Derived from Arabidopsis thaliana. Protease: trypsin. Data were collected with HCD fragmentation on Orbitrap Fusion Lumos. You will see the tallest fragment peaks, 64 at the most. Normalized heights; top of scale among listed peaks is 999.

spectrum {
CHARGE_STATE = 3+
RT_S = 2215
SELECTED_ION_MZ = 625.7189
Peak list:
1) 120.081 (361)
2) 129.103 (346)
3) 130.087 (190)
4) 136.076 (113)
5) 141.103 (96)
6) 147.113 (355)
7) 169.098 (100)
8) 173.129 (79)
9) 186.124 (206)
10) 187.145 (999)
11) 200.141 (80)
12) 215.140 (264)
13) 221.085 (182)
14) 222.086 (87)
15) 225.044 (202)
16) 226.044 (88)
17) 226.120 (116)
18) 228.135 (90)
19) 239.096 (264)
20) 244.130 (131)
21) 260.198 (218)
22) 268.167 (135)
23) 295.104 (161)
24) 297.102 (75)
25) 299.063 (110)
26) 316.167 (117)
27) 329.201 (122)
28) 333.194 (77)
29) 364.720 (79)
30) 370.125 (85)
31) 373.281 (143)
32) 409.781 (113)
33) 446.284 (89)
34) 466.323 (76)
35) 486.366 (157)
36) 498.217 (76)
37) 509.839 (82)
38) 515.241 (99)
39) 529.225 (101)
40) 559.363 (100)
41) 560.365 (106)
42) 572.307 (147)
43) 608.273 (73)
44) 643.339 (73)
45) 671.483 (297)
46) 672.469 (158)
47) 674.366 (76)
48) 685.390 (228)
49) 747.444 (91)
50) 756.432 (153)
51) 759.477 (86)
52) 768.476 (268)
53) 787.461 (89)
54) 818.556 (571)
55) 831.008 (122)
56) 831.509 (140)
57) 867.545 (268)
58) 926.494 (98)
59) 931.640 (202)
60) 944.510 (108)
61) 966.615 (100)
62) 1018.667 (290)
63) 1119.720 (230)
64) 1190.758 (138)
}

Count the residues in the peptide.
The peptide is 16 residues long.

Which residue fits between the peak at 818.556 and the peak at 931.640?
gap=113.084; residue=leucine or isoleucine (L/I); residue mass=113.084

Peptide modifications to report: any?
Yes. Modification entry: carbamidomethylation on K12.

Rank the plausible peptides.
TLDKNLATSLFK(+57.02)ILLK
Match confidence: highly likely, 90%

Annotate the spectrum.
- y(3)^2, 187.145
- y(6), 818.556
- Imm-F, 120.081
- y(1), 147.113
- y(1)-18, 129.103
- y(5), 671.483
- y(8), 1018.667
- b(2), 215.140
- y(9), 1119.720
- b(6), 685.390
- y(2), 260.198
- y(7), 931.640
- y(1)-17, 130.087
- y(4), 486.366
- b(7), 756.432
- b(5), 572.307
- y(3), 373.281
- y(14)^2 isotope, 831.509
- y(10), 1190.758
- int DK, 244.130
- y(14)^2, 831.008
- y(6)^2, 409.781
- b(9), 944.510
- y(9)^2, 560.365
- int LFK(+57.02)I, 559.363
- b(9)-18, 926.494
- int NL, 228.135
- y(8)^2, 509.839
- int NL-28, 200.141
- int FK(+57.02), 333.194
- y(7)^2, 466.323